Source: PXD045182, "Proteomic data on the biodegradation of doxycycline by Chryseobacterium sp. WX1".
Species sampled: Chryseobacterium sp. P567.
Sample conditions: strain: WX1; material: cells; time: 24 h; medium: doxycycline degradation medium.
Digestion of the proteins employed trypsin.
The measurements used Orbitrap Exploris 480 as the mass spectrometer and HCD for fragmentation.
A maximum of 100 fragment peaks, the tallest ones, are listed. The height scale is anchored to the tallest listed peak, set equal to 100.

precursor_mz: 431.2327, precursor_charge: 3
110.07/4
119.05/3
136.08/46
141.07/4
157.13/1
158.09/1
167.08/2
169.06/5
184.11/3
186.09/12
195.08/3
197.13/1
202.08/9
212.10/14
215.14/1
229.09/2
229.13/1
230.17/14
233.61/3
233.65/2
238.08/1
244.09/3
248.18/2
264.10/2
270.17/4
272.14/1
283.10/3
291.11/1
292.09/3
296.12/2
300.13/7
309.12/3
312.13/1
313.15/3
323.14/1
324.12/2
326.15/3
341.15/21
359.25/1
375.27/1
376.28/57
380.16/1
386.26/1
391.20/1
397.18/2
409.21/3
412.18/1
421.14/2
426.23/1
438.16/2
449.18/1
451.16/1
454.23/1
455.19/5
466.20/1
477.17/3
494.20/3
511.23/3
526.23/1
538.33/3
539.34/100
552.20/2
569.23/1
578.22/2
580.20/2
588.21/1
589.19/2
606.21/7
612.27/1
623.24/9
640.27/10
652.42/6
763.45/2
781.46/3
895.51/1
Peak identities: y1 +K(+229.16) at 376.28 | y2 +Y at 539.34 | y2²⁺ at 270.17 | y3 +I at 652.42 | y4 +E at 781.46 | y5 +N at 895.51 | b2 +AN at 186.09 | b3 +N at 300.13 | b4 +P at 397.18 | b5 +N at 511.23 | b6 +E at 640.27 | y1-NH3 at 359.25 | y4-H2O at 763.45 | b2-NH3 at 169.06 | b3-NH3 at 283.10 | b4-NH3 at 380.16 | b5-NH3 at 494.20 | b6-NH3 at 623.24 | a2 at 158.09 | a3 at 272.14 | a6 at 612.27 | int. NP-CO at 184.11 | int. NP at 212.10 | int. NN at 229.09 | int. NE at 244.09 | int. PNE-H2O at 323.14 | int. NNP at 326.15 | int. PNE at 341.15 | int. PNEI at 454.23 | int. NPNE at 455.19 | immonium Y at 136.08 | cleaved tag at 230.17
Candidate: ANNPNEIYK(+229.16)
ID confidence: confident
Elemental formula: C54[13C]4H91N14[15N]O18
Mass error: -0.6 ppm
Bonds covered: 7 of 8
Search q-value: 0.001
Neutral mass: 1290.676 Da